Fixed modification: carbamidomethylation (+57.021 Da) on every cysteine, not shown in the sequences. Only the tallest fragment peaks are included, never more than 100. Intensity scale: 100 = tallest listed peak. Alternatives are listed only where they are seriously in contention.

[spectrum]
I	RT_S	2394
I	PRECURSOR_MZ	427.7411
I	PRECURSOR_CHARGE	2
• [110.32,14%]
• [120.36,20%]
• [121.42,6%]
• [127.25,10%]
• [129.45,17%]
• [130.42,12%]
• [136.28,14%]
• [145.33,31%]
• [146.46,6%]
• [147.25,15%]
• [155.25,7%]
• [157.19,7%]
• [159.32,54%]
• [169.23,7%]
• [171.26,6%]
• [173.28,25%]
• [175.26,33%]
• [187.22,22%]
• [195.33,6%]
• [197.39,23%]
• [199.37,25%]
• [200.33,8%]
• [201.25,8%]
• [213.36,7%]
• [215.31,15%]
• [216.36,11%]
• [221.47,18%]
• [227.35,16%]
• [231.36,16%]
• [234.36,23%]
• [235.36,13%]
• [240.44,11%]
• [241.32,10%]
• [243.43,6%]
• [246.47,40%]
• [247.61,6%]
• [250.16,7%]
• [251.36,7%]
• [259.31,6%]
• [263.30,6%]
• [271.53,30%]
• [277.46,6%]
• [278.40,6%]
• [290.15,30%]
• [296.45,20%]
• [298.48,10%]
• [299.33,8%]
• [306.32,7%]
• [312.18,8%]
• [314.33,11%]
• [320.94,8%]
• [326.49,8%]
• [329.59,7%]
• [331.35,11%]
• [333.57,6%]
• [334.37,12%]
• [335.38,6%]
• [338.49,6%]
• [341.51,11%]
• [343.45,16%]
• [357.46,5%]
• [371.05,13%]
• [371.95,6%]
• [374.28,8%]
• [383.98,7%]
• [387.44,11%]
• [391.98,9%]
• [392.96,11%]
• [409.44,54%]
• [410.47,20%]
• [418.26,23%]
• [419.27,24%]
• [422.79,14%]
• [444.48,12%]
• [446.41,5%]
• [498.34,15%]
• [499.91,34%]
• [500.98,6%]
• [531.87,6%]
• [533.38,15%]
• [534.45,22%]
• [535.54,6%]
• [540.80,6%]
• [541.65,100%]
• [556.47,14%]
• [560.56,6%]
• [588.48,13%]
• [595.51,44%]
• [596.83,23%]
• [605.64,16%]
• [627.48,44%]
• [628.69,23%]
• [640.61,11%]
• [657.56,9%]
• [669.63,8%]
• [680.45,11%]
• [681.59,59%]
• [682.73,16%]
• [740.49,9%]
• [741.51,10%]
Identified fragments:
175.26 y1 +R
290.15 y2 +D
387.44 y3 +P
444.48 y4 +G
541.65 y5 +P
271.53 y5++
640.61 y6 +V
741.51 y7 +T
215.31 b2 +LT
314.33 b3 +V
680.45 b7
157.19 y1-H2O
296.45 b3-H2O
187.22 a2
Likeliest peptide: LTVPGPDR 99%
PTMs: none | Chemical formula: C37H63N11O12 | Calculated mass: 853.4658 Da | Cleavages seen: 7 of 7 | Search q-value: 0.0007 | Observed mass: 853.468 Da | Residues the ladder does not order: none

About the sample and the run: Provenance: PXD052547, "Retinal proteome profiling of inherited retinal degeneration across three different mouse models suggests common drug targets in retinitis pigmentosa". The sample originates from Mus musculus. Recorded for this sample: material: retina; genotype: RhoP23H/WT heterozygous; health: retinitis pigmentosa model (autosomal dominant). Cleavage enzyme: trypsin. Instrument: Orbitrap Fusion Lumos, HCD. Fragment masses are of low resolution, good to about 0.5 m/z.